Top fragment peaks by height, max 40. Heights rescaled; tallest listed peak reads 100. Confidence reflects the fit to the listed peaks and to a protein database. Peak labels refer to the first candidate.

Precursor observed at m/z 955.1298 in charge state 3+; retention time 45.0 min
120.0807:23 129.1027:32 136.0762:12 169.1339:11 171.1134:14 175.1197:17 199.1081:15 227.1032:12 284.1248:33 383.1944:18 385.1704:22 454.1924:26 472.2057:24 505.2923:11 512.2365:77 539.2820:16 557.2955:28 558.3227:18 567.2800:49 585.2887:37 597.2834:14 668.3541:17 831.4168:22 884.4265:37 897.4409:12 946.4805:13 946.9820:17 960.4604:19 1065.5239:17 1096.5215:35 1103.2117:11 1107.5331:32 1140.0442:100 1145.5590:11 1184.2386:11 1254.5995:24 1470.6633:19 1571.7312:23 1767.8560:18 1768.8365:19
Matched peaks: 175.1197 -> y1 +R, 505.2923 -> y4 +AMK, 668.3541 -> y5 +Y, 831.4168 -> y6 +Y, 960.4604 -> y7 +E, 1107.5331 -> y8 +F, 1254.5995 -> y9 +F, 1470.6633 -> y11 +SE, 1571.7312 -> y12 +T, 1767.8560 -> y14 +PV, 884.4265 -> y14^2, 1140.0442 -> y19^2, 199.1081 -> b2 +TP, 385.1704 -> b4 +AD, 472.2057 -> b5 +S, 585.2887 -> b6 +I, 1096.5215 -> b11, 454.1924 -> b5-H2O, 567.2800 -> b6-H2O, 171.1134 -> a2, 557.2955 -> a6, 227.1032 -> PE internal, 284.1248 -> PAD internal, 383.1944 -> GLDP internal, 512.2365 -> PEGLD internal, 120.0807 -> F immonium, 136.0762 -> Y immonium
Peptide matches: {"TPADSIPEGLDPVTSEFFEYYAMKR": "98%"}
Chemical formula: C130H191N29O42S; Monoisotopic mass: 2862.3422 Da; Precursor error: +8.8 ppm; Explained intensity: 79%; Bond coverage: 14 of 24; Species: Methanococcus maripaludis; Order not shown by the fragments: T1-P2, A3-D4, P7-D11, P12-V13, S15-E16, A22-K24

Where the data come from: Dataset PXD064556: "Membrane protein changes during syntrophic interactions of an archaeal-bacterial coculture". The study covers Nitratidesulfovibrio vulgaris str. Hildenborough and Methanococcus maripaludis S2. The digestion used trypsin. The measurements used Orbitrap Exploris 480 as the mass spectrometer and HCD for fragmentation.